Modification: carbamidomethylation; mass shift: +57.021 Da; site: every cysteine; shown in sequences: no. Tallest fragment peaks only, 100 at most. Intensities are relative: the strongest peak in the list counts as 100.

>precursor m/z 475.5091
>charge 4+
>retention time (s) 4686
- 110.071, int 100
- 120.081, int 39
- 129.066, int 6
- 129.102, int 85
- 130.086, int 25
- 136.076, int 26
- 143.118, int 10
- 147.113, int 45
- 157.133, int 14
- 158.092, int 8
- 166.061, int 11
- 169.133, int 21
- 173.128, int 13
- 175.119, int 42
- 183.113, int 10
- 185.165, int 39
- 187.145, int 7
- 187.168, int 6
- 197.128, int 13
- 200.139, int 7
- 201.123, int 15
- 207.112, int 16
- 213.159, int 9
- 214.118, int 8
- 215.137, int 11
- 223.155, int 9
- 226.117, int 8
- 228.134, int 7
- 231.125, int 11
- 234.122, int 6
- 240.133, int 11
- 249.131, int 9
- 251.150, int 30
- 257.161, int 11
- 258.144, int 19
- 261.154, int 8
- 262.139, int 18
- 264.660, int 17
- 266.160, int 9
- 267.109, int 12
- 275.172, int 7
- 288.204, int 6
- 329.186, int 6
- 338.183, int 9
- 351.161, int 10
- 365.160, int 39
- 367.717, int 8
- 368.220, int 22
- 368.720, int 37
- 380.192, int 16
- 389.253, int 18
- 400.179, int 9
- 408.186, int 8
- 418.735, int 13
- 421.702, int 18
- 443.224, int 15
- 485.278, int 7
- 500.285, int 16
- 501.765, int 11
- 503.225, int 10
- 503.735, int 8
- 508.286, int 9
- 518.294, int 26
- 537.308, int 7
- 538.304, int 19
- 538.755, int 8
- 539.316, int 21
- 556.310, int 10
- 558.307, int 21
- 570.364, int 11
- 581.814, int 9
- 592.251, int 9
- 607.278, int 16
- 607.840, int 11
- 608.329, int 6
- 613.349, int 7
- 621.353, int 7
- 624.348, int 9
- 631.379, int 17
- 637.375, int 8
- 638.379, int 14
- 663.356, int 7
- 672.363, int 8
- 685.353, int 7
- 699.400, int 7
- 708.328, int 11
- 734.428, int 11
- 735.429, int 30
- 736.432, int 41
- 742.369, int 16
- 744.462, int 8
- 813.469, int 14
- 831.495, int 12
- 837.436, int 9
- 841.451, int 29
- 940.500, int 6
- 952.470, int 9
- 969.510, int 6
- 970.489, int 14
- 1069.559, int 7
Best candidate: AKGEGIEVLDRDIEVQK - high, 99%
Mods: none
Chemical formula: C81H139N23O29
Share of listed intensity explained: 26%
Backbone bonds with an ion: 9 of 16
Source protein: Liprin-beta-1 (Ppfibp1, Q8C8U0)
Protein's organism: Mus musculus
Order not shown by the fragments: A1-K2, E4-G5, D10-V15
Fragment ions:
ion	m/z
y1 +K	147.113
y2 +Q	275.172
y8^2	501.765
y9^2 +L	558.307
y10^2 +V	607.840
y11^2 +E	672.363
b2 +AK	200.139
b3 +G	257.161
b5 +EG	443.224
b6 +I	556.310
b7 +E	685.353
y1-H2O	129.102
y1-NH3	130.086
y2-NH3	258.144
y4-H2O	485.278
y11-H2O^2	663.356
y15-H2O^2	841.451
b2-NH3	183.113
b3-NH3	240.133
b3-H2O^2	120.081
b6-H2O	538.304

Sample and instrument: The material is from Mus musculus. The digestion used trypsin. Fragment spectra were generated by HCD and measured on Orbitrap Exploris 480.